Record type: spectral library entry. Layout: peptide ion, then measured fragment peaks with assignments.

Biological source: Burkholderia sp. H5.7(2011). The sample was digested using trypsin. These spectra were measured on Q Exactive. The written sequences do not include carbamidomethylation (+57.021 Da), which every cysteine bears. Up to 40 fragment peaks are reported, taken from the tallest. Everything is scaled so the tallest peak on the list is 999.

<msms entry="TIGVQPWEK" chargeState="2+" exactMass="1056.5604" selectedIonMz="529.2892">
<mzs>74.061 84.045 84.081 86.097 101.071 104.053 120.081 129.103 142.123 143.118 155.082 169.134 177.103 187.144 200.140 215.139 242.114 262.151 272.161 276.156 284.140 285.156 344.686 413.183 449.215 492.242 559.288 560.291 562.298 591.304 633.374 661.366 670.331 671.326 688.360 698.328 832.433 843.438 844.440 929.472</mzs>
<intensities>38 31 35 205 121 39 50 74 33 47 27 36 45 999 30 122 30 29 52 35 45 30 28 56 40 59 193 276 75 33 61 75 70 83 89 27 56 91 360 38</intensities>
<assignment>"a1+" "Imm-E-H2O" "Imm-K-NH3" "Imm-L/I" "Imm-Q" "" "" "y1-H2O+" "" "" "" "" "" "a2+" "" "b2+" "" "" "b3+" "y2+" "int. PW" "int. GVQ" "" "int. PWE" "" "" "y4+" "" "" "" "" "" "" "" "" "" "" "y7+" "" ""</assignment>
</msms>
Confidence: almost certain, 99%

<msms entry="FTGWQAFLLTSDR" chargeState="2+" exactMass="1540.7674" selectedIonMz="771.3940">
<mzs>120.081 129.102 132.081 136.076 159.092 173.092 175.119 176.108 187.088 201.123 211.144 216.114 221.129 229.118 231.113 244.110 249.124 288.134 306.143 315.143 345.154 372.167 377.179 464.230 478.227 492.223 516.774 545.286 591.311 620.278 691.316 704.395 851.464 922.500 1033.544 1034.526 1050.561 1236.627 1293.661 1295.636</mzs>
<intensities>430 84 64 90 500 57 469 201 53 57 52 145 369 61 94 212 195 248 97 84 68 111 132 250 299 72 59 265 339 61 62 353 635 999 206 88 741 72 373 58</intensities>
<assignment>"Imm-F" "" "" "" "Imm-W" "" "y1+" "" "" "" "" "int. GW-CO" "a2+" "" "b2-H2O+" "int. GW" "b2+" "b3-H2O+" "b3+" "int. WQ" "int. TGW" "int. GWQ" "y3+" "a4+" "y4+" "b4+" "y9-H2O++" "" "y5+" "b5+" "b6+" "y6+" "y7+" "y8+" "" "" "y9+" "" "y11+" ""</assignment>
</msms>
Confidence: almost certain, 99%